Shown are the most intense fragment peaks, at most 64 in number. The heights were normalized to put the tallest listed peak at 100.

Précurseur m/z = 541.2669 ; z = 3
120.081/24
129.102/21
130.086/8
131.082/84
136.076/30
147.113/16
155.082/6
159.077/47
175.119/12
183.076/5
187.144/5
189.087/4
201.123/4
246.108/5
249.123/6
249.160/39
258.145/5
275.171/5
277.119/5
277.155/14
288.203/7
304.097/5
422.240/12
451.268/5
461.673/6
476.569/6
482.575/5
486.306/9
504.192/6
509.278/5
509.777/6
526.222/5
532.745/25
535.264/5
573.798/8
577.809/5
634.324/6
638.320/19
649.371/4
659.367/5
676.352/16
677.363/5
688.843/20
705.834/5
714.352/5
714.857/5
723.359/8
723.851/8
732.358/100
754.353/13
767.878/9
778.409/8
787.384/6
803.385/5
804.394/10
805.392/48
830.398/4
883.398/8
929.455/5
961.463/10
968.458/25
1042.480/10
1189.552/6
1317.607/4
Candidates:
  SASTEELRNPDFQK: 0.99
Modifications: none
Molecular formula: C68H108N20O26
Monoisotopic mass: 1620.7744 Da
Precursor mass error: +2.8 ppm
Share of listed intensity explained: 50%
Source protein: KN motif and ankyrin repeat domain-containing protein 1 (KANK1, Q14678)
Residues: 879-892
Measured neutral mass: 1620.779 Da
Residues the ladder does not order: L7-N9, P10-D11
Fragment matches:
- 120.08: immonium F
- 129.10: y1-H2O
- 130.09: y1-NH3
- 131.08: a2
- 147.11: y1
- 159.08: b2
- 189.09: ST internal
- 246.11: b3
- 258.15: y2-NH3
- 275.17: y2
- 422.24: y3
- 509.28: y8^2
- 535.26: prec-H2O^3
- 573.80: y9^2
- 634.32: y5
- 638.32: y10^2
- 688.84: y11^2
- 723.36: y12-H2O^2
- 723.85: y12-NH3^2
- 732.36: y12^2
- 767.88: y13^2

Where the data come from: Sample: Homo sapiens. Conditions of this sample: material: glioblastoma cell line cells. Fragmentation = HCD.